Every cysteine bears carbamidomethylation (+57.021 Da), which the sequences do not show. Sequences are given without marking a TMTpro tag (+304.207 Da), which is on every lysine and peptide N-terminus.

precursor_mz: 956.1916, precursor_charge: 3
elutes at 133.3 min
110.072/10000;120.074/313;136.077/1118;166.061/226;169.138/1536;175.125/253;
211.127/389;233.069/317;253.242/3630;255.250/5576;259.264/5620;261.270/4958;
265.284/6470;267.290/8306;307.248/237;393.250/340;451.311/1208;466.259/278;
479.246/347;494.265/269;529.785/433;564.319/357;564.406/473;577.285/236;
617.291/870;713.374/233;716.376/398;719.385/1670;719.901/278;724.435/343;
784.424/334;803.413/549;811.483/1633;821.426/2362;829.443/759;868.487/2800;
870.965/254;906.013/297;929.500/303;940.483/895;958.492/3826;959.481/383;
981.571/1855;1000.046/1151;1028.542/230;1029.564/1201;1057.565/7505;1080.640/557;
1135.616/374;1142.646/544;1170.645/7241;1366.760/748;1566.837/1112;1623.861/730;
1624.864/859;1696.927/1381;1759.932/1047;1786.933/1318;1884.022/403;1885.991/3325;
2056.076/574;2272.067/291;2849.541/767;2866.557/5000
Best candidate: SGDGVTHVIPVAEGYVIGSCIK
Confidence: 99%
Competing matches: n/a
Modifications: only the fixed ones
Monoisotopic mass: 2865.5556 Da
Precursor neutral mass: 2865.553 Da
Stretches of unproven order: S1-T6, P10-V11, A12-E13, I21-K22
Peaks accounted for: 110.072 (immonium H) | 136.077 (immonium Y) | 564.406 (y2) | 617.291 (internal PVAEGY) | 724.435 (y3) | 803.413 (b6-H2O) | 821.426 (b6) | 868.487 (y5) | 940.483 (b7-H2O) | 958.492 (b7) | 981.571 (y6) | 1000.046 (b17 2+) | 1028.542 (b18 2+) | 1029.564 (a8) | 1057.565 (b8) | 1080.640 (y7) | 1142.646 (a9) | 1170.645 (b9) | 1366.760 (b11) | 1566.837 (b13) | 1623.861 (b14) | 1624.864 (b14 isotope) | 1696.927 (y13) | 1786.933 (b15) | 1885.991 (b16) | 2056.076 (b18) | 2866.557 (precursor)

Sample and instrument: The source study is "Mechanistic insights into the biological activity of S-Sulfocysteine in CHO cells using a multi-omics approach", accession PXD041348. The sample is from Cricetulus griseus. The sample: run type: fraction series; strain: CHO-K1 GS; material: cells; extract: tryptic peptides, high pH reversed-phase fraction; fraction: fraction 3. The sample was digested using trypsin. The peptides were measured on timsTOF Pro.